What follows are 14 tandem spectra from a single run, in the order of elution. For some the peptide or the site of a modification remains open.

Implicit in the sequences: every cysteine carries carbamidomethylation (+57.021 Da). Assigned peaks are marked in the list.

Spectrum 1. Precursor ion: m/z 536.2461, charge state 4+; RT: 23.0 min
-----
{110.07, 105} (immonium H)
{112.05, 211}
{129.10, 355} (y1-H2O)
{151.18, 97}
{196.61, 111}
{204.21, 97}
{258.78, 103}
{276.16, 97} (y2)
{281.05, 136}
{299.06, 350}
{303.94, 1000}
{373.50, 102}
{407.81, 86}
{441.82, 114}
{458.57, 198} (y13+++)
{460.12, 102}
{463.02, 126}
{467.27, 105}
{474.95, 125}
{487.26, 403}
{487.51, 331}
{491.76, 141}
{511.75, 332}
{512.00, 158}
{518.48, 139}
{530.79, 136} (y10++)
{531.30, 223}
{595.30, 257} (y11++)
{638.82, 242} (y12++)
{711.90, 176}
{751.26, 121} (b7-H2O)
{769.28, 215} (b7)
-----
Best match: EAHSDDNPSEGDGAVKKEEK
Reliability: high, 90%
PTMs: none
Formula: C86H136N26O38
Backbone bonds with an ion: 5 of 19
Species: Mus musculus
Residues whose order the peaks leave open: E1-N7, G11-E18, E19-K20

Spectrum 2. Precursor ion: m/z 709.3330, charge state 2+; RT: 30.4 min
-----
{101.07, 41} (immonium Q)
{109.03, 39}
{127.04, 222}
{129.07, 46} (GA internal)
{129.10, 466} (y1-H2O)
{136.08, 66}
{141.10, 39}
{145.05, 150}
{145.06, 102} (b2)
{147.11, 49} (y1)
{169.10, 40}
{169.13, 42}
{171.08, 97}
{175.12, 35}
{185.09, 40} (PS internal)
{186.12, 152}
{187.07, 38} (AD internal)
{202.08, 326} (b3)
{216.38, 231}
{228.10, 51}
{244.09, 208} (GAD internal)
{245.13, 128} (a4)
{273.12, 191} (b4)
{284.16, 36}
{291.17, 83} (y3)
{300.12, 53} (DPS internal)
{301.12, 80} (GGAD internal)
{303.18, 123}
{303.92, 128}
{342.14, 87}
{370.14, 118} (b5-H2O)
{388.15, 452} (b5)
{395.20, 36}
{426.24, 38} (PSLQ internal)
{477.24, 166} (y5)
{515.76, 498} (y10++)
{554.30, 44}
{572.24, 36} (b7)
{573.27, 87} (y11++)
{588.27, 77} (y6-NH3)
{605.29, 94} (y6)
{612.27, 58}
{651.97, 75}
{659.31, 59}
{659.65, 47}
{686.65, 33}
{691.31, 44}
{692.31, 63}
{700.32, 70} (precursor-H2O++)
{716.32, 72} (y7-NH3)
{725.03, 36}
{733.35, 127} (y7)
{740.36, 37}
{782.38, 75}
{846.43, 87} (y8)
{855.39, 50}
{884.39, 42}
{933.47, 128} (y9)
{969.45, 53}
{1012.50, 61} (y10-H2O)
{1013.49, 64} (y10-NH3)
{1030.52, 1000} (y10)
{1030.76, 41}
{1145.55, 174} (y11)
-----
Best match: SGGADPSLQQGEGSK
Reliability: very high, 99%
PTMs: none
Formula: C56H92N18O25
Backbone bonds with an ion: 11 of 14
Residues whose order the peaks leave open: S1-G2, G11-E12, G13-S14

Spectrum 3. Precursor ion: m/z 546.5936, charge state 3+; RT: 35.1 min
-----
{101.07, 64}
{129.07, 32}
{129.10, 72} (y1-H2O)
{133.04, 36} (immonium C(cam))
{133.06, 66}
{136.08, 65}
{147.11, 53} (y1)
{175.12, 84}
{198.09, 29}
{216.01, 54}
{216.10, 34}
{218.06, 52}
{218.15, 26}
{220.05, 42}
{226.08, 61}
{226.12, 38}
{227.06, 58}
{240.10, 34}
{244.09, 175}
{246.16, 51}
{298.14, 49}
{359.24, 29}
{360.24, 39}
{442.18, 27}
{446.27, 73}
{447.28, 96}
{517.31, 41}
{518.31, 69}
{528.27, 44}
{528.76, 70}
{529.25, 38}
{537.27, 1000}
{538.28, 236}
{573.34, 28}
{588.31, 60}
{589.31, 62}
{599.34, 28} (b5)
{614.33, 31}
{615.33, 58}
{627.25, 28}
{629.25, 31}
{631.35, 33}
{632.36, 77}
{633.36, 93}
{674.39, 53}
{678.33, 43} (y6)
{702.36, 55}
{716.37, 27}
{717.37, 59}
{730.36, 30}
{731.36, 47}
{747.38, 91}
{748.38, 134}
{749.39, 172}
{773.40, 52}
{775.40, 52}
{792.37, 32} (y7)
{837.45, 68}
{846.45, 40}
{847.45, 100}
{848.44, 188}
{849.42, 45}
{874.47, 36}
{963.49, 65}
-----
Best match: KIIEDCSNSDETVK
Reliability: high, 90%
PTMs: only the fixed ones
Formula: C66H112N18O28S
Backbone bonds with an ion: 4 of 13
Species: Mus musculus
Residues whose order the peaks leave open: K1-D5, C6-S7, S9-V13

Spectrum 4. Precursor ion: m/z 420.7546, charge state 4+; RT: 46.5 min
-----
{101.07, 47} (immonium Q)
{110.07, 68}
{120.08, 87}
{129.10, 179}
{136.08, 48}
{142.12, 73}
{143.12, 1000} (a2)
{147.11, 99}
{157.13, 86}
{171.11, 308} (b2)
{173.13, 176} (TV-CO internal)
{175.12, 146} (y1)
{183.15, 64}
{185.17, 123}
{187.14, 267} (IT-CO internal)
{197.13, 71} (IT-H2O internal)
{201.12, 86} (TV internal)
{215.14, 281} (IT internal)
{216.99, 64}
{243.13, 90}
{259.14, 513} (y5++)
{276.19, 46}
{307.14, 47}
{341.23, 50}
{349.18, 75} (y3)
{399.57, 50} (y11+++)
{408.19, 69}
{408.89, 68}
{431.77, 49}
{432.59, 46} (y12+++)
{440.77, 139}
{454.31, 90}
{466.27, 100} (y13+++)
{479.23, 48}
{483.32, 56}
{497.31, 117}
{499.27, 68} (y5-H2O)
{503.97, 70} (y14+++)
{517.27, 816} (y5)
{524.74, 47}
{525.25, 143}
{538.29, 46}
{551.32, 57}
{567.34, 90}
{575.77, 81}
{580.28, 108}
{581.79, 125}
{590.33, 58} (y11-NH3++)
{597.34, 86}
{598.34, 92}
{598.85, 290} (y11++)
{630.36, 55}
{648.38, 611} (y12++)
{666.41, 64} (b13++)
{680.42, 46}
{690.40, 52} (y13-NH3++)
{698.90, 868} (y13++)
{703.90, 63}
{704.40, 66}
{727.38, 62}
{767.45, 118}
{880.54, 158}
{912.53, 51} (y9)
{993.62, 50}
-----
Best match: AVITVQRPGKIPASSR
Reliability: very high, 99%
PTMs: none
Formula: C73H130N24O21
Backbone bonds with an ion: 8 of 15
Species: Mus musculus
Residues whose order the peaks leave open: A1-V2, Q6-R7, P8-I11, P12-A13
Further peaks fit a co-eluting peptide: ALRLPQTATCK [z=3] - y1 147.11, y2 307.14, b3 341.23, y3 408.19, b4 454.31, y4 479.23, y5 580.28

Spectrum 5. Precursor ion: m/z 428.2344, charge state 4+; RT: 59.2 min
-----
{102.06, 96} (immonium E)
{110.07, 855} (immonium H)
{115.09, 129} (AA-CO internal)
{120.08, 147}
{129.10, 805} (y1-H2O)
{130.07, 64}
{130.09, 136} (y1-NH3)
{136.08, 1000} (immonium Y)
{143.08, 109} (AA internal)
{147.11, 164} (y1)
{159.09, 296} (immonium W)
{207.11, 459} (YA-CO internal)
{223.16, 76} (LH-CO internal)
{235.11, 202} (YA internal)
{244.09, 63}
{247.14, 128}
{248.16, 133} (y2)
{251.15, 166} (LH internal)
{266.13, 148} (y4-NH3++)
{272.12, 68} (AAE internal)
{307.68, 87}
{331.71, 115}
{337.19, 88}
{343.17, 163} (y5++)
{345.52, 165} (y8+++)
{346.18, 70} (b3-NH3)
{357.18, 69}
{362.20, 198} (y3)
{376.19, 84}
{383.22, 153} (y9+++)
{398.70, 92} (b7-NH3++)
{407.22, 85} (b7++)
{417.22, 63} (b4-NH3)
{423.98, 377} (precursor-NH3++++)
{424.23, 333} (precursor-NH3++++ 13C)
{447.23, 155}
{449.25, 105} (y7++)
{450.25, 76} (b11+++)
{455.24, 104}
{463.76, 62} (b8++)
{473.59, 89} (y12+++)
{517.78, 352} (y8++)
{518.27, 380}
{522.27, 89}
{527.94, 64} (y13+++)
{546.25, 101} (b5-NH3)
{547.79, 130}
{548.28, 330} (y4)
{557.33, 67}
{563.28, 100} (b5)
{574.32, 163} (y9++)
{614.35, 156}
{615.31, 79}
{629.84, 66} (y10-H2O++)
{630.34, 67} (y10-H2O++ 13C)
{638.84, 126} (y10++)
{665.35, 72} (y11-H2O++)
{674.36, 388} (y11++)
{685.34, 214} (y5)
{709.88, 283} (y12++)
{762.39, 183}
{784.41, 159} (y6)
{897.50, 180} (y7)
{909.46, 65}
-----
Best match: KYAAELHLVHWNTK
Reliability: very high, 99%
PTMs: none
Formula: C80H120N22O20
Backbone bonds with an ion: 13 of 13
Residues whose order the peaks leave open: none

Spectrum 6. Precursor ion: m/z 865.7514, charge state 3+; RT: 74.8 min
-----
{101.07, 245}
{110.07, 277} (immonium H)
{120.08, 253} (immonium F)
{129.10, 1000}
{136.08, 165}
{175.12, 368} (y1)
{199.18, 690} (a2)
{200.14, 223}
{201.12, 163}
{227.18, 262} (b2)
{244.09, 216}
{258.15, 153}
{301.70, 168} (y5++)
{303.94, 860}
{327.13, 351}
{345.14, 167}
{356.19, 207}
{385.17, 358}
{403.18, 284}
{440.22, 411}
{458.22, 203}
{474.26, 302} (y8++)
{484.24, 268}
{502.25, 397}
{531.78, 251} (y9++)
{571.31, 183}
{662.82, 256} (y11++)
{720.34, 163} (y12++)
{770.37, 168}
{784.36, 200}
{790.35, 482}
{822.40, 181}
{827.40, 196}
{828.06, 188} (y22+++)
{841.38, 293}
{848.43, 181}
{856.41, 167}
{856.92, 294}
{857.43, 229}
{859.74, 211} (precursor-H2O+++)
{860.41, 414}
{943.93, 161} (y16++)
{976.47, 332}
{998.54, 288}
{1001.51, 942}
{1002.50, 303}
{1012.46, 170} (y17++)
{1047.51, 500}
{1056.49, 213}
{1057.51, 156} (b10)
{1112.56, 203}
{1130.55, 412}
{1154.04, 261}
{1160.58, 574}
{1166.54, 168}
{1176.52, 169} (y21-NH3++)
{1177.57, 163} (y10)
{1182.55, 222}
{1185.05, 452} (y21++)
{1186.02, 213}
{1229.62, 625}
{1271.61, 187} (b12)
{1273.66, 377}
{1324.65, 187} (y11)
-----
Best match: IISNSGHSFNVDFDDTEDKSVLR
Reliability: very high, 99%
PTMs: none
Formula: C111H171N31O41
Backbone bonds with an ion: 12 of 22
Species: Mus musculus
Residues whose order the peaks leave open: S3-G6, S8-N10, T16-D18, K19-L22

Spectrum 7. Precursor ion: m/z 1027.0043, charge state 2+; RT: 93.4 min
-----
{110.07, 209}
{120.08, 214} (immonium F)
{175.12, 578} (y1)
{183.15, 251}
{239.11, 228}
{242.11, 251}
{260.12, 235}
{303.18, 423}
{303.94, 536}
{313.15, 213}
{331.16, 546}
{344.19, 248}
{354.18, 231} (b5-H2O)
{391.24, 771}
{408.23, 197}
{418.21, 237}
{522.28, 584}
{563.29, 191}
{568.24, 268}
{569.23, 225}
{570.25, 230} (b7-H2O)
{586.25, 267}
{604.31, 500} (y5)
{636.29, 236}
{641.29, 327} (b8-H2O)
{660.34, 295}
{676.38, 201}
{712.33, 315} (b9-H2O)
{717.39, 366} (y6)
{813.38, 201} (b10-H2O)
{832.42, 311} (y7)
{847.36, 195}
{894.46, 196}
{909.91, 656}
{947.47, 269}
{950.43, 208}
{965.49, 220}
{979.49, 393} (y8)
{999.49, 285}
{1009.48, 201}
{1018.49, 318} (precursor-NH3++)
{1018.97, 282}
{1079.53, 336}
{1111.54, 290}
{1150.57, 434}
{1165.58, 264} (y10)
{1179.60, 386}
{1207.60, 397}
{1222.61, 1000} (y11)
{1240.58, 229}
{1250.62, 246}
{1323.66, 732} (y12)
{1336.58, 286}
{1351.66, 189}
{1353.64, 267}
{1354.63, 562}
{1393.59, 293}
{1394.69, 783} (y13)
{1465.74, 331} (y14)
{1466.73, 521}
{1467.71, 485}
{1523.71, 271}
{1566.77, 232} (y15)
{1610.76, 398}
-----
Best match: GTGGVDTAATGSVFDISNLDR
Reliability: high, 90%
PTMs: none
Formula: C85H137N25O34
Backbone bonds with an ion: 11 of 20
Species: Mus musculus
Residues whose order the peaks leave open: G1-D6, S12-V13, S17-D20

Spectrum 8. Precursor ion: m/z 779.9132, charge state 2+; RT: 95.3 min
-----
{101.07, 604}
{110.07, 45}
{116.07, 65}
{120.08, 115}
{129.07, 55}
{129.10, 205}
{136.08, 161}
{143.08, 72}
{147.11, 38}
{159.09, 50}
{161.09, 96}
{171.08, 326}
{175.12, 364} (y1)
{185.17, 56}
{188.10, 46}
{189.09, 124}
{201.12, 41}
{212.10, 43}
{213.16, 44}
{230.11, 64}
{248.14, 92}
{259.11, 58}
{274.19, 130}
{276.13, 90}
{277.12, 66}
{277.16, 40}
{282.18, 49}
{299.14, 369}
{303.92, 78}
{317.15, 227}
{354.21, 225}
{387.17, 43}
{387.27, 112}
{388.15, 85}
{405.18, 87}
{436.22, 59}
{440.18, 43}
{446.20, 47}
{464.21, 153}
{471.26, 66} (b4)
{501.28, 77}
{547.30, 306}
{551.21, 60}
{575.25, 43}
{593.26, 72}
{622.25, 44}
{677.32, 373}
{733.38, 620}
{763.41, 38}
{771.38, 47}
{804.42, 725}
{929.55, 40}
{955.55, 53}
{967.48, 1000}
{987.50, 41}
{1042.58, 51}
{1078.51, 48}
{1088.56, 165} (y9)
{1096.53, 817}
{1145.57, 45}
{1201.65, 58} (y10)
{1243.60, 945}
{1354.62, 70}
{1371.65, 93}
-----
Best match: DNKITELLNDVER
Reliability: moderate, 70%
Competing matches: none of these (very low, 30%)
Further peaks fit a co-eluting peptide: STQFEYAWCLVR [z=2] - b2 189.09, y2 274.19, b3 317.15, y3 387.27, b4 464.21, y4 547.30, b5 593.26, y5 733.38, y6 804.42, y7 967.48, y8 1096.53, y9 1243.60, y10 1371.65

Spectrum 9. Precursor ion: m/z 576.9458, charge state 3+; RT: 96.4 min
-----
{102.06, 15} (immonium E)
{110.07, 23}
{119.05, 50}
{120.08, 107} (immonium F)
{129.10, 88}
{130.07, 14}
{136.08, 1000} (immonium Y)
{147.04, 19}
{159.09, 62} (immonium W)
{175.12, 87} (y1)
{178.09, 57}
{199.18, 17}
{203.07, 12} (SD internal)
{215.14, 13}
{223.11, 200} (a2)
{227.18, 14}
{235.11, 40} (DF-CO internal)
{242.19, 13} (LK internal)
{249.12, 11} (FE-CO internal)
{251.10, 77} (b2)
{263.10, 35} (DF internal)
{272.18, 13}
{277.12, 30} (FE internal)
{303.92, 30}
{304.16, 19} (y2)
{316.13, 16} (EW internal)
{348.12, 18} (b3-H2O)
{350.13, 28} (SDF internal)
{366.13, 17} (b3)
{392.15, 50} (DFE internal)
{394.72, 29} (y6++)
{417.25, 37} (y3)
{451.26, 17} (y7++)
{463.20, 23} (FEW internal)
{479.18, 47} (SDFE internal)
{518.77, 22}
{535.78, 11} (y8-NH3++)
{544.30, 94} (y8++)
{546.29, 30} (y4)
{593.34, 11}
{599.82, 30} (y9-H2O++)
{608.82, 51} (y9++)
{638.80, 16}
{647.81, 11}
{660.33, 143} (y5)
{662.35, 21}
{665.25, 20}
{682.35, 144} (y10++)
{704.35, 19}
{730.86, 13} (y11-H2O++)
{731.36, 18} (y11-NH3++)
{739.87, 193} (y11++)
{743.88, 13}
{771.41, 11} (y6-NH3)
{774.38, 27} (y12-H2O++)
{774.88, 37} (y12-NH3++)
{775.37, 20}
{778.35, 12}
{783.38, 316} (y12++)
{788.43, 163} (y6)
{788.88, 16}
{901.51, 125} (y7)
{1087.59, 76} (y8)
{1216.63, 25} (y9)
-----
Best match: YSDFEWLKNELER
Reliability: very high, 99%
PTMs: none
Formula: C79H113N19O25
Backbone bonds with an ion: 12 of 12
Species: Mus musculus
Residues whose order the peaks leave open: none

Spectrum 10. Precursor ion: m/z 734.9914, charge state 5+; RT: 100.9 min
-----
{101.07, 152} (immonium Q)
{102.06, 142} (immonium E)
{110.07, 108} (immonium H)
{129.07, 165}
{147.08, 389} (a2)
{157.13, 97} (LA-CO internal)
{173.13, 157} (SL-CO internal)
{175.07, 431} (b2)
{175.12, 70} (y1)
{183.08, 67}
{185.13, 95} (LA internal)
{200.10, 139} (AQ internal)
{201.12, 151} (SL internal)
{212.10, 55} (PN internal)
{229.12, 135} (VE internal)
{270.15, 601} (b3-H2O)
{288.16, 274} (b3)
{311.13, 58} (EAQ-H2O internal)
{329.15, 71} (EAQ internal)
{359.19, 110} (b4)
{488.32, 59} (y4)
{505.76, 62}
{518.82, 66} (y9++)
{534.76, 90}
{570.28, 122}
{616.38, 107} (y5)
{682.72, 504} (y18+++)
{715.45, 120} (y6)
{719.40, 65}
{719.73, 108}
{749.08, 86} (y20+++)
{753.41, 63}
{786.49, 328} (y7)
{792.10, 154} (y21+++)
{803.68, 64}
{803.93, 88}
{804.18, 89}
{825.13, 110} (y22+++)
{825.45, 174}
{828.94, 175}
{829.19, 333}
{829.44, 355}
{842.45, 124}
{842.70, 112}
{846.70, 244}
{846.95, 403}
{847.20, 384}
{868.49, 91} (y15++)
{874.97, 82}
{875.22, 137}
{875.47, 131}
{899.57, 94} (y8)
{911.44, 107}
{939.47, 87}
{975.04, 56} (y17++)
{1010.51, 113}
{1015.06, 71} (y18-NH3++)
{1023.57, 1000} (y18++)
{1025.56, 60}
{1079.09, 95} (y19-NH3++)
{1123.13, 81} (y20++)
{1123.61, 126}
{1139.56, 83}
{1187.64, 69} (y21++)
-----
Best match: SSLATMAHAQSLVEAQPNVDKLVEDHLAVQSLIR
Reliability: high, 90%
PTMs: none
Formula: C158H264N46O52S
Backbone bonds with an ion: 16 of 33
Species: Mus musculus
Residues whose order the peaks leave open: T5-L12, A15-Q16, N18-V19, D20-D25, S31-I33

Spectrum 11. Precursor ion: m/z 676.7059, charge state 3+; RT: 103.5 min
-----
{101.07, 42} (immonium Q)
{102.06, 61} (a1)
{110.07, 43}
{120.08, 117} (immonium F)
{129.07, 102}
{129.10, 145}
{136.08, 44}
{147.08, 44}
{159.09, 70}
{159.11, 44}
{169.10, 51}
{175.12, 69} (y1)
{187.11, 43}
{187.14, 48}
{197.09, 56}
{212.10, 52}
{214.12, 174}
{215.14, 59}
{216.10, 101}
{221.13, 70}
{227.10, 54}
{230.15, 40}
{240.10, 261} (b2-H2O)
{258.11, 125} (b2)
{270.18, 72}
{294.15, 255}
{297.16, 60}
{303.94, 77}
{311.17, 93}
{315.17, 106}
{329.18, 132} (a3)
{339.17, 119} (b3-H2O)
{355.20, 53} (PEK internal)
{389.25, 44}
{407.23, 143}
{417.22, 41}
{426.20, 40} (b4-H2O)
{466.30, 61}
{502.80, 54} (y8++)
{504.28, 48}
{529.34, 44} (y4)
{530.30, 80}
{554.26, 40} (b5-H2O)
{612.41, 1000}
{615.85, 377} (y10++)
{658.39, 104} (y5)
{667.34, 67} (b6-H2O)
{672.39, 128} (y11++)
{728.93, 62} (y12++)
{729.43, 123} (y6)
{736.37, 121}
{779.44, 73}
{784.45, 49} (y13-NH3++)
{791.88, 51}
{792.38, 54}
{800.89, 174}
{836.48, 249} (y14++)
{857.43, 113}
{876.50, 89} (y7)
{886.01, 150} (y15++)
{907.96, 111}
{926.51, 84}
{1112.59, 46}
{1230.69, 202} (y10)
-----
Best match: EQVSQLLPEKFAEQLIR
Reliability: high, 90%
PTMs: none
Formula: C91H150N24O28
Backbone bonds with an ion: 11 of 16
Species: Mus musculus
Residues whose order the peaks leave open: E1-Q2, S4-Q5, P8-E9, Q14-I16
Further peaks fit a co-eluting peptide: VNTLETEEWFFKDITR [z=3] - b2 214.12, b3 315.17, y3 389.25, y4 504.28, y6 779.44, y7 926.51, y8 1112.59

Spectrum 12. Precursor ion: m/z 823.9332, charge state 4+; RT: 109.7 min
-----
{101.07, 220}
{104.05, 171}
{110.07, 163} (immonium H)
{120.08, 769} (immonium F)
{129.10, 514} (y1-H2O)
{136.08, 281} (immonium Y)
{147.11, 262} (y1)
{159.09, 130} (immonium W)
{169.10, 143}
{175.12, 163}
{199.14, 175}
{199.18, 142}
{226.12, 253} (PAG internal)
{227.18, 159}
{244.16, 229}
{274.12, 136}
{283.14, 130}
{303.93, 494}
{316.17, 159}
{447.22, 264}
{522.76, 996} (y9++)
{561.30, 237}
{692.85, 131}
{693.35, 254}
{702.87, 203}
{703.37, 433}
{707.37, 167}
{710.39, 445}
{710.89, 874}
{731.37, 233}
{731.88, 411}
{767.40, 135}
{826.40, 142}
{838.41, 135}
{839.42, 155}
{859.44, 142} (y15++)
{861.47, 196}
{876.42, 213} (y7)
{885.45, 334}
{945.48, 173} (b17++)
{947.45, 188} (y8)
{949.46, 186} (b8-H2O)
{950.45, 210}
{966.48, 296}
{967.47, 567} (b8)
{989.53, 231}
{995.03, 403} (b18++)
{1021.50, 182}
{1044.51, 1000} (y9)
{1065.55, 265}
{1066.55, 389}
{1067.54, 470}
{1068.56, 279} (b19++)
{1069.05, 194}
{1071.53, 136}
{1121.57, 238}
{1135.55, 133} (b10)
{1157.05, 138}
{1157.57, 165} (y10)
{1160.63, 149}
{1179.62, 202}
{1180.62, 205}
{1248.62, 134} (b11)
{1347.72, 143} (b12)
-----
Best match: TYGFHFTIPALVVEKDAVFIPAGWDNEKK
Reliability: high, 90%
PTMs: none
Formula: C157H230N36O42
Backbone bonds with an ion: 12 of 28
Species: Mus musculus
Residues whose order the peaks leave open: T1-I8, P9-A10, V13-E14, K15-A17, G23-K28

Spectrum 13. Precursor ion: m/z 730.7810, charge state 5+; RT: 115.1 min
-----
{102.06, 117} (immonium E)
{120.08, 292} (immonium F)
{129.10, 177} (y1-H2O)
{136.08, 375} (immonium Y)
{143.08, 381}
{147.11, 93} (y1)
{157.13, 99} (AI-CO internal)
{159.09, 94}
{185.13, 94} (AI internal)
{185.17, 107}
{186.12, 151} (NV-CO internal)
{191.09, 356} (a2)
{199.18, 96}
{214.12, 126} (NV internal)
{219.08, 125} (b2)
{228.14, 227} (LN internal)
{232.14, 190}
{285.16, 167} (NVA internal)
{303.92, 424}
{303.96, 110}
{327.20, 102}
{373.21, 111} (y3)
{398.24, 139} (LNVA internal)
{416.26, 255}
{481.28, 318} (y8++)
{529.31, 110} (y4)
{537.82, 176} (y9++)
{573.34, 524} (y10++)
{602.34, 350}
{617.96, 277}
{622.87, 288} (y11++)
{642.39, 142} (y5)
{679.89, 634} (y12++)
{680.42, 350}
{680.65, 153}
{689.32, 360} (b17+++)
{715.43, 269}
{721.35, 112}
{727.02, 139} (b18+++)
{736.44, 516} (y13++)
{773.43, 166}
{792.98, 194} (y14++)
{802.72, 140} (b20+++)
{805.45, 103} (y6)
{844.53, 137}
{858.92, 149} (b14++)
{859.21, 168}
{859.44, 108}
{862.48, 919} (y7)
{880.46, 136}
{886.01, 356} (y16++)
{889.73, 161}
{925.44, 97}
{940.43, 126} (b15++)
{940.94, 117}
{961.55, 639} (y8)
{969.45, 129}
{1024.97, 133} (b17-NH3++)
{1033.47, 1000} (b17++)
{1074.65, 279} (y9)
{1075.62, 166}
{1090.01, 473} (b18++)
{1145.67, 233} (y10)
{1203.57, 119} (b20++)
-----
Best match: SMETHIIHTFKEDFYGEILNVAIVGYLRPEK
Reliability: very high, 99%
PTMs: none
Formula: C168H257N41O48S
Backbone bonds with an ion: 16 of 30
Species: Mus musculus
Residues whose order the peaks leave open: S1-M2, E3-F14, G16-E17, P29-E30
Further peaks fit a co-eluting peptide: KPTTTMIPDVDCLLWAIGR [z=3] - y2 232.14, b3 327.20, y4 416.26, y5 602.34, y6 715.43

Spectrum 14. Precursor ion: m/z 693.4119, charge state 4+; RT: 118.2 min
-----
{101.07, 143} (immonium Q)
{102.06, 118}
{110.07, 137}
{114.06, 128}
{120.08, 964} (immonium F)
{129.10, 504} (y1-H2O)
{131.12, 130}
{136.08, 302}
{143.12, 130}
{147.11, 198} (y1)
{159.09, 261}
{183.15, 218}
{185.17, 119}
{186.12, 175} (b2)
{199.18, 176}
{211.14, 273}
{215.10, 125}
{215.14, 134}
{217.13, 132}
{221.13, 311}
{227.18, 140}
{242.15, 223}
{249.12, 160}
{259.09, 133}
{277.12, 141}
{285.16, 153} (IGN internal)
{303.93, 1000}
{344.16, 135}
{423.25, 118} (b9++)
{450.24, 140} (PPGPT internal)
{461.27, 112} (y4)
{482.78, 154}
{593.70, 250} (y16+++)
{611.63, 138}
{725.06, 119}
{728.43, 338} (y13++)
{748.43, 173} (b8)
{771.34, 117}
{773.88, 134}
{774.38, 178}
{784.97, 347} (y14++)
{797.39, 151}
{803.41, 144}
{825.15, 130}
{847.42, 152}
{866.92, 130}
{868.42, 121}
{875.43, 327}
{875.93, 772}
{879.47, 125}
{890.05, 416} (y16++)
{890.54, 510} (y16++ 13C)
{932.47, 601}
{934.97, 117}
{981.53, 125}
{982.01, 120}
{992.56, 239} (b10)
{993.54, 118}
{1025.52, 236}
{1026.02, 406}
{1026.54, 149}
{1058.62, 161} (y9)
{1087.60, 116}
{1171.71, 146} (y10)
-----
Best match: GKLPPGPTPFPIIGNILQIDIKNISK
Reliability: high, 90%
PTMs: none
Formula: C130H216N32O34
Backbone bonds with an ion: 10 of 25
Species: Mus musculus
Residues whose order the peaks leave open: G1-K2, L3-T8, P11-I12, G14-I16, Q18-K22, N23-S25

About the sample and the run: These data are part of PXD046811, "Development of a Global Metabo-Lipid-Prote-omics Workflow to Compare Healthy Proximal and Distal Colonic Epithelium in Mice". Species: Mus musculus. Proteolysis was carried out with trypsin. Instrument: Q Exactive HF-X, HCD.